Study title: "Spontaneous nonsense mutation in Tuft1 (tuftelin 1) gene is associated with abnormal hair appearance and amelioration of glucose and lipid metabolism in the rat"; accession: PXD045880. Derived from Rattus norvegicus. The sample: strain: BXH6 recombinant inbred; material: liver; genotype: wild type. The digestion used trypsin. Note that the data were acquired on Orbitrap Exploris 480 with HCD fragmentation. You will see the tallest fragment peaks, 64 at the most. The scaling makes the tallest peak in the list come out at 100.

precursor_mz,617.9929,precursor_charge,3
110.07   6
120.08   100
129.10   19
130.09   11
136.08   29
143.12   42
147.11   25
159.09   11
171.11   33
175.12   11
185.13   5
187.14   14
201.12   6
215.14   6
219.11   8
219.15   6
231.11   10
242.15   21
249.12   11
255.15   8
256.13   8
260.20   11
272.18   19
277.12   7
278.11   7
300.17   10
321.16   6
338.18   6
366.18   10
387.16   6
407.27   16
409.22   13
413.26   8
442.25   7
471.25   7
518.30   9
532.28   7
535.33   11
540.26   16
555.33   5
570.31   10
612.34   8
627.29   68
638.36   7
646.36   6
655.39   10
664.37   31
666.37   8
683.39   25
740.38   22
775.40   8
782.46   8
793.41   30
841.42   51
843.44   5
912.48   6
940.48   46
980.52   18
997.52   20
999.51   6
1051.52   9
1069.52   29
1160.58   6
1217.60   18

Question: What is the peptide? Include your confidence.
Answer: GLAFFVGYGVTLSMAYR (0.90)

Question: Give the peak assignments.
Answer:
imm. F	120.08
imm. Y	136.08
a2	143.12
b2	171.11
y1	175.12
int. LA	185.13
int. TL-CO	187.14
int. VT	201.12
int. TL	215.14
int. AF	219.11
b3	242.15
int. GYG	278.11
y2	338.18
int. AFF	366.18
y3	409.22
y4	540.26
y5	627.29
y6	740.38
y7	841.42
y9	997.52
y10	1160.58
y11	1217.60
Likely co-fragmented peptide: WLLAAAGVEFEEQFLK [z=3] - y1 147.11, y2 260.20, b2 300.17, y3 407.27, b3 413.26, y4 535.33, b5 555.33, y5 664.37, b7 683.39, b8 782.46, y6 793.41, y7 940.48, y8 1069.52